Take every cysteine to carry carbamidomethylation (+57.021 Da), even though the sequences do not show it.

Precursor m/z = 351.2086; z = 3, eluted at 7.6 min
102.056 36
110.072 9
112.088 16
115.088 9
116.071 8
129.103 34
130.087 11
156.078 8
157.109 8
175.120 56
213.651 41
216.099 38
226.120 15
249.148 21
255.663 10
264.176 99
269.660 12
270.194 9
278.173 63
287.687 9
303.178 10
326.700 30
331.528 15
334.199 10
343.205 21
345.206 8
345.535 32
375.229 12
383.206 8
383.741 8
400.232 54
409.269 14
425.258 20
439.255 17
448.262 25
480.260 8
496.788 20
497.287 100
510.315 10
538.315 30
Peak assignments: y_4 = 497.287, b_4++ = 278.173, y_1 = 175.120, y_3 = 400.232, b_3++ = 213.651, immonium E = 102.056, precursor-NH3+++ = 345.535, b_5++ = 326.700, b_4-NH3 = 538.315, y_7++ = 448.262, y_4++ = 249.148, b_7++ = 439.255, immonium R-NH3 = 112.088, internal PQ = 226.120, b_3-NH3 = 409.269, b_4-NH3++ = 269.660, b_6++ = 375.229, y_2 = 303.178, b_2 = 270.194, y_1-H2O = 157.109, y_3-NH3 = 383.206, y_4-NH3 = 480.260, precursor-H2O+++ = 345.206
First choice: RIREPPQR (0.99)
Precursor error: -0.7 ppm; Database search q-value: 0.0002; Species: Marchantia polymorpha; Precursor neutral mass: 1050.604 Da; Order not fixed by the main ion series: none

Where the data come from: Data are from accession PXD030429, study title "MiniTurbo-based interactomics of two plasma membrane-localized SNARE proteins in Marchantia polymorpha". Species of origin: Marchantia polymorpha. The study sets up miniTurbo-based proximity biotin labelling in the liverwort Marchantia polymorpha, using the plasma membrane SNARE proteins MpSYP12A and MpSYP13B as baits. Streptavidin pulldowns are compared with a Myc co-immunoprecipitation approach to identify candidate interactors of each SNARE. Enzyme used for proteolysis: trypsin. Precursors were fragmented using HCD; instrument: Q Exactive.